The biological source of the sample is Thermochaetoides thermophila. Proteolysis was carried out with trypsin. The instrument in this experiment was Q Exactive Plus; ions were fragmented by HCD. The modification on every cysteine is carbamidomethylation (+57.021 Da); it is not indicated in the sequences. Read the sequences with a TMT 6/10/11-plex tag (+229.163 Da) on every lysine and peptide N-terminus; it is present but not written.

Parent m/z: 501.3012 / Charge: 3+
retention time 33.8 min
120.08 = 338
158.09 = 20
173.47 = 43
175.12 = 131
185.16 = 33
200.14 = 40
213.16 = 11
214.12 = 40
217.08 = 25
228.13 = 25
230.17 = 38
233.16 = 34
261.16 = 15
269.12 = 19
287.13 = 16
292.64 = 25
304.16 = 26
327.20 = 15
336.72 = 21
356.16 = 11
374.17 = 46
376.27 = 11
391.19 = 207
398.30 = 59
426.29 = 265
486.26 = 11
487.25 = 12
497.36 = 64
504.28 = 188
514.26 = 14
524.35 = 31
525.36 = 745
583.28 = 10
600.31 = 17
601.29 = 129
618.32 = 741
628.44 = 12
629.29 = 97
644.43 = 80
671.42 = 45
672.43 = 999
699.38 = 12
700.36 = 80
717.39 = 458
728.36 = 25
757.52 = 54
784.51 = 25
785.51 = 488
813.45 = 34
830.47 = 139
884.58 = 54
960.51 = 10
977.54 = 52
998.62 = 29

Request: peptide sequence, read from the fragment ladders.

The precursor sits at m/z 501.3012 with charge 3+, so the neutral mass is 1500.882 Da.

y series, reading in from the C-terminus, initial value water plus a proton (19.018):
y1 175.12: +156.10 = R
y2 304.16: +129.04 = E
y3 391.19: +87.03 = S
y4 504.28: +113.09 = L/I
y5 618.32: +114.04 = N
y6 717.39: +99.07 = V
y7 830.47: +113.08 = L/I
y8 977.54: +147.07 = F
From the final y ion to the full peptide (MH+): 524.35 = a gap of unknown composition

With a proton (1.007) as the starting point, the b ladder from the N-terminus reads:
b2 426.29: +425.28 = possibly P + V, after taking off the terminal +229.16
b3 525.36: +99.07 = V
b4 672.43: +147.07 = F
b5 785.51: +113.08 = L/I
b6 884.58: +99.07 = V
b7 998.62: +114.04 = N

Reading, N- to C-terminus: [gap 425.28]VFLVNLSER (unresolved stretches are given as masses). Mass does not tell L from I, so L stands for either.

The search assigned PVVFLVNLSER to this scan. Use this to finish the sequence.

425.28 = [TMT6plex]-PV (calculated 425.284)
Its calculated mass is 1500.887 Da, and the precursor gives 1500.882.

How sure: confident
Fragment annotation: 120.08 = imm F | 158.09 = y1-NH3+ | 175.12 = y1+ | 185.16 = int. LV-CO | 200.14 = int. NL-CO | 213.16 = int. LV | 214.12 = int. VN | 217.08 = int. SE | 228.13 = int. NL | 230.17 = whole tag | 233.16 = int. FL-CO | 261.16 = int. FL | 287.13 = y2-NH3+ | 304.16 = y2+ | 327.20 = int. LVN | 374.17 = y3-NH3+ | 391.19 = y3+ | 398.30 = a2+ | 426.29 = b2+ | 486.26 = y4-H2O+ | 487.25 = y4-NH3+ | 497.36 = a3+ | 504.28 = y4+ | 525.36 = b3+ | 600.31 = y5-H2O+ | 601.29 = y5-NH3+ | 618.32 = y5+ | 644.43 = a4+ | 672.43 = b4+ | 699.38 = y6-H2O+ | 700.36 = y6-NH3+ | 717.39 = y6+ | 757.52 = a5+ | 785.51 = b5+ | 813.45 = y7-NH3+ | 830.47 = y7+ | 884.58 = b6+ | 960.51 = y8-NH3+ | 977.54 = y8+ | 998.62 = b7+